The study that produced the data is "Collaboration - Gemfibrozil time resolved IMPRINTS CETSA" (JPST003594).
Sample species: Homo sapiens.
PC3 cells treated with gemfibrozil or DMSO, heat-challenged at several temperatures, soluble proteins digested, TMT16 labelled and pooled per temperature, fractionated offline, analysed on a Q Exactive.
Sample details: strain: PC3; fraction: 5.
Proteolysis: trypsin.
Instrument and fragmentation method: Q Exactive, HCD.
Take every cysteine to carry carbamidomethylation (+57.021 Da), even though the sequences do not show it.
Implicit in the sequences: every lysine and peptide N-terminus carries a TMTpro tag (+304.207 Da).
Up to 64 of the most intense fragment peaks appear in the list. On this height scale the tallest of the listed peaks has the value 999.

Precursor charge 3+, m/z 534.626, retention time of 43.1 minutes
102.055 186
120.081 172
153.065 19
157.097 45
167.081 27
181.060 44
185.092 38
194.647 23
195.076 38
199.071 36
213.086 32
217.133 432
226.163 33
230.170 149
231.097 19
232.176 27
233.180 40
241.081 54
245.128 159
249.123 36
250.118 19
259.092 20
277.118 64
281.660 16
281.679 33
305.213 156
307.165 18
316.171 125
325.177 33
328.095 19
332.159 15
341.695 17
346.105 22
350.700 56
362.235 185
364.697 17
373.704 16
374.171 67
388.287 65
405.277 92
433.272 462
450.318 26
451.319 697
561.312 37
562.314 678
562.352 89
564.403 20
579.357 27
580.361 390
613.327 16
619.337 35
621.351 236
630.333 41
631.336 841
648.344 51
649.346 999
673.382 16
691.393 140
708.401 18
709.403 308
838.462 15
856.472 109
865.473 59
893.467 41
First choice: GAESPFEEK, secure, 99%
Modifications: only the fixed ones; Monoisotopic mass: 1600.8594 Da; Cleavages seen: 8 of 8; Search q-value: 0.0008; Species: Homo sapiens; Neutral mass: 1600.856 Da
Annotated peaks: 649.346 -> b4; 631.336 -> b4-18; 451.319 -> y1; 562.314 -> b3; 433.272 -> b2; 217.133 -> int(PF-28); 580.361 -> y2; 709.403 -> y3; 621.351 -> a4; 102.055 -> immonium E; 362.235 -> b1; 120.081 -> immonium F; 245.128 -> int(PF); 305.213 -> whole tag; 691.393 -> y3-18; 856.472 -> y4; 405.277 -> a2; 562.352 -> y2-18; 374.171 -> int(PFE); 277.118 -> int(FE); 865.473 -> a6; 241.081 -> int(EE-18); 157.097 -> int(SP-28); 893.467 -> b6; 185.092 -> int(SP); 249.123 -> int(FE-28); 281.679 -> y2-18^2; 226.163 -> y1^2; 167.081 -> int(SP-18); 259.092 -> int(EE); 231.097 -> int(EE-28); 332.159 -> int(SPF); 838.462 -> y4-18